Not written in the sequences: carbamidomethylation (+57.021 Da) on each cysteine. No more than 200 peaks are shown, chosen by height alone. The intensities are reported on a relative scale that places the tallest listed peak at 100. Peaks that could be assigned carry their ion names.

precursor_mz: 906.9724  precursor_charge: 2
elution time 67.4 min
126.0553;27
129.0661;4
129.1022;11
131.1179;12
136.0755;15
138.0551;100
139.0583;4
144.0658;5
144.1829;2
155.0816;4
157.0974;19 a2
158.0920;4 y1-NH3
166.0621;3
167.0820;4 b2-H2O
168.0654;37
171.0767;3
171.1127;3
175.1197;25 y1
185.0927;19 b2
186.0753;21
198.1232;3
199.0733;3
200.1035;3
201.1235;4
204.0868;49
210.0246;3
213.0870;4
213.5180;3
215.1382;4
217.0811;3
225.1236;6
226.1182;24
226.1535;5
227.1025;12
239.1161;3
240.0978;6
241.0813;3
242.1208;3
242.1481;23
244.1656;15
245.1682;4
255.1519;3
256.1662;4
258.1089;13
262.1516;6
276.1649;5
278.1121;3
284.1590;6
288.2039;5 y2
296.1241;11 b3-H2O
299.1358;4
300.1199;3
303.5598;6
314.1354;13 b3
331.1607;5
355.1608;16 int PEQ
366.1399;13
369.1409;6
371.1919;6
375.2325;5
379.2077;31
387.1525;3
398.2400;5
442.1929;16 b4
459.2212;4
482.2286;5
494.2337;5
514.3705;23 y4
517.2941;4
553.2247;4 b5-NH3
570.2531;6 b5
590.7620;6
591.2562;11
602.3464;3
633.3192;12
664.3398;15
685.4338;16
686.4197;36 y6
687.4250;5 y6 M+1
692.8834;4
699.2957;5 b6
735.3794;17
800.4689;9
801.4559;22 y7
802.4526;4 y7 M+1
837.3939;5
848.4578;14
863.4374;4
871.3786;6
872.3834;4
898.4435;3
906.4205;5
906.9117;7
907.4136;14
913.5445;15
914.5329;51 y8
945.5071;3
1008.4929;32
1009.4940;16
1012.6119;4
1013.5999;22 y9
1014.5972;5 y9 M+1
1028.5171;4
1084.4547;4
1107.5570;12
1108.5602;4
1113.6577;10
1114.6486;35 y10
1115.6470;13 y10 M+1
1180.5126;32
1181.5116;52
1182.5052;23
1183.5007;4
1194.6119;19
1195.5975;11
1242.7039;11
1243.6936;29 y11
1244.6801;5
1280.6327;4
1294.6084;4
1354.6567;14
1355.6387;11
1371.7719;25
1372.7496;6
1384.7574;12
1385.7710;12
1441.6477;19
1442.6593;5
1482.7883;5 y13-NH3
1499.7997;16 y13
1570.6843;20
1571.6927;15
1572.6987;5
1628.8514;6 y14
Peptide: SPEQQETVLDGN[Deamidated]LIIR
Confidence in the match: confident
PTMs: deamidation on N12
Precursor mass error: +2.1 ppm
Share of listed intensity explained: 27%
Backbone bonds with an ion: 12 of 15
Protein: Inter-alpha-trypsin inhibitor heavy chain H4 (ITIH4, Q14624)
Protein positions: 225-240
Protein's organism: Homo sapiens
Precursor neutral mass: 1811.930 Da
Residues the ladder does not order: S1-P2, G11-N12

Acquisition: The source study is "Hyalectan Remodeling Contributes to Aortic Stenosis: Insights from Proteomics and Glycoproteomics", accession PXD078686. This one is from Homo sapiens. Human aortic valve leaflets from heart transplant donors (controls) and from patients with calcific aortic valve disease, the latter split into noncalcified and calcified regions, were profiled by extracellular matrix proteomics to study hyalectan remodelling. This dataset holds the guanidine hydrochloride (core matrisome) extracts. Recorded for this sample: material: aortic valve leaflet; extract: 4 M guanidine hydrochloride extract (core matrisome), deglycosylated. Enzymatic digestion was performed using trypsin. Spectra were recorded on Q Exactive HF using HCD fragmentation.